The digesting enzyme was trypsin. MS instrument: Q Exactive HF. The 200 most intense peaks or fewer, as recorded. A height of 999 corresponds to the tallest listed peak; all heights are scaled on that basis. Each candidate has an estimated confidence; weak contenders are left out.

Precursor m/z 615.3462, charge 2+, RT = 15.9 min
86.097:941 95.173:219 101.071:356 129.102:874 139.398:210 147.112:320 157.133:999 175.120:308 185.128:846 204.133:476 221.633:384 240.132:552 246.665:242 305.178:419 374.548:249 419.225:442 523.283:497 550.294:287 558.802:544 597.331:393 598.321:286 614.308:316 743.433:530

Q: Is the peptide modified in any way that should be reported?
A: None.

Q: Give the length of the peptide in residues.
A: Length: 12 residues.

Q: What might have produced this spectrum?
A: LASSQKPVNTGK - 0.99

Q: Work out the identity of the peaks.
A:
147.112 y(1)
204.133 y(2)
305.178 y(3)
419.225 y(4)
743.433 y(7)
523.283 y(10)^2+
558.802 y(11)^2+
185.128 b(2)
129.102 y(1)-H2O
550.294 y(11)-NH3^2+
597.331 b(6)-H2O
598.321 b(6)-NH3
157.133 a(2)
86.097 Imm-L/I
101.071 Imm-Q

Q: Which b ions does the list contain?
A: b2.

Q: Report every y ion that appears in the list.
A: y1, y2, y3, y4, y7, y10 and y11.